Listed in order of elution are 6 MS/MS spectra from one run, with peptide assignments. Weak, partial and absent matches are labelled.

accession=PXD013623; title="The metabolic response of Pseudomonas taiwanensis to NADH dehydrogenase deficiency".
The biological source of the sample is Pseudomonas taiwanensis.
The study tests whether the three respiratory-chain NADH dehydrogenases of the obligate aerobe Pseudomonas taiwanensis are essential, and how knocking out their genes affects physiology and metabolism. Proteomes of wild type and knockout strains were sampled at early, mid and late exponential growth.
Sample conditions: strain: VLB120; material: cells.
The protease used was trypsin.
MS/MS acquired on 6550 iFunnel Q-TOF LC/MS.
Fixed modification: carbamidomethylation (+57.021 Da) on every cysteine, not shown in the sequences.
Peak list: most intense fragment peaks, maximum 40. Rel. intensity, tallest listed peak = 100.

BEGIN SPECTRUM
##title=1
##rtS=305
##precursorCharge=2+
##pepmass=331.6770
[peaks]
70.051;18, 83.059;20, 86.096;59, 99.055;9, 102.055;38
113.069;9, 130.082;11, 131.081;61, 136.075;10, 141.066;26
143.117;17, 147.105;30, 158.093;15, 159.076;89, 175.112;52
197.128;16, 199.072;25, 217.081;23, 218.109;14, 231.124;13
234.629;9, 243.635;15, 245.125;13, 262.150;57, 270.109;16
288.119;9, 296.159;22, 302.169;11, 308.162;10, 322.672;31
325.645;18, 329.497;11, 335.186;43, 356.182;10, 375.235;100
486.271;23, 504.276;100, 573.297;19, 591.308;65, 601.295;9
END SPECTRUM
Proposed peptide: unidentified

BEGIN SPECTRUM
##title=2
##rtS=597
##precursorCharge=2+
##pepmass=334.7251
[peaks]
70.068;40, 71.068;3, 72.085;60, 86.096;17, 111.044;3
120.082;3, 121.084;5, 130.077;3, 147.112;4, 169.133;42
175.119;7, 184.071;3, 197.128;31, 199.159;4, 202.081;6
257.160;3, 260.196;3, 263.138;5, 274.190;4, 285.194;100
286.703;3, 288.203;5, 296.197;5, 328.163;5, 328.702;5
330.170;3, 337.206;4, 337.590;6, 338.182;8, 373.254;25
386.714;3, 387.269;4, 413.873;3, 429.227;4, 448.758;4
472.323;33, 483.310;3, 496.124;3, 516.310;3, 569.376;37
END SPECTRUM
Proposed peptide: unknown

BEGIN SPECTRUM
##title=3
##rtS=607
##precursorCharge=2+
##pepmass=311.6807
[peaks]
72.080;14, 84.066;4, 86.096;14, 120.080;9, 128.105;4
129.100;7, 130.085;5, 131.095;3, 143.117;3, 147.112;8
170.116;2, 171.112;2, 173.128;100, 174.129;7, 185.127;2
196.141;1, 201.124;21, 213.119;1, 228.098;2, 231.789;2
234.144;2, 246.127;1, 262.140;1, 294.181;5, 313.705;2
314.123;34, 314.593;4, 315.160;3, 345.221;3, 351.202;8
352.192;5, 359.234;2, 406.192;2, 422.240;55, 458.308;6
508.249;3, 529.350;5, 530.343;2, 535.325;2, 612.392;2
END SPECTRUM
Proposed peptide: no peptide assigned

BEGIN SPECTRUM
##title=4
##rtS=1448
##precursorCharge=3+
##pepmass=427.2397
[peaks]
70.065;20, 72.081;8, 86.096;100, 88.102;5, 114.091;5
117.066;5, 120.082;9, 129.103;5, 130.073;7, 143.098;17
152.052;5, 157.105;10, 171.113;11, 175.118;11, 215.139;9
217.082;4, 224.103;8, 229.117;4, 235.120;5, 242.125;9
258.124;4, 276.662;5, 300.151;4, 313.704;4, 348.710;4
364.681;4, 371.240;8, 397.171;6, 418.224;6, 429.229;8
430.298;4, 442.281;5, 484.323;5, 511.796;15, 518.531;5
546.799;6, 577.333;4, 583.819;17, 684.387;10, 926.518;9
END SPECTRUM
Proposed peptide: not identified

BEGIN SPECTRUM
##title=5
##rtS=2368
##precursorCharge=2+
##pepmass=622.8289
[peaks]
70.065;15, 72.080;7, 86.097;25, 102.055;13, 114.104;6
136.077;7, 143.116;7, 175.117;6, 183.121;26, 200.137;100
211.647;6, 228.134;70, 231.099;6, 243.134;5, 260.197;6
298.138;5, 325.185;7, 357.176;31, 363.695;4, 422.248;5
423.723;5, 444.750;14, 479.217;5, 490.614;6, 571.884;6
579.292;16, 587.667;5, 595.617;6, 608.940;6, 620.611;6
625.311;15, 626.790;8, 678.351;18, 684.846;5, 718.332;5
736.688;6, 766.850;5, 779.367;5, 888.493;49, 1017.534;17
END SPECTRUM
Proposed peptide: not identified

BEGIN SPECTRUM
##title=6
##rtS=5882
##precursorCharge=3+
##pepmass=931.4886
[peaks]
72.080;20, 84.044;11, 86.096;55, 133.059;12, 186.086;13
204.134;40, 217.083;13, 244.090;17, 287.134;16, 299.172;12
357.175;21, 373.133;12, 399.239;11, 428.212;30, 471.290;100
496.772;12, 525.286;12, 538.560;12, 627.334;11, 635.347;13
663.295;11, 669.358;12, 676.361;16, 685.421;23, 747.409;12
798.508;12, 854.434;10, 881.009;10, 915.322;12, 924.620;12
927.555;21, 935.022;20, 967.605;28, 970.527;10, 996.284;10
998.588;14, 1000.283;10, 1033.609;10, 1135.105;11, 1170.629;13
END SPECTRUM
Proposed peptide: unknown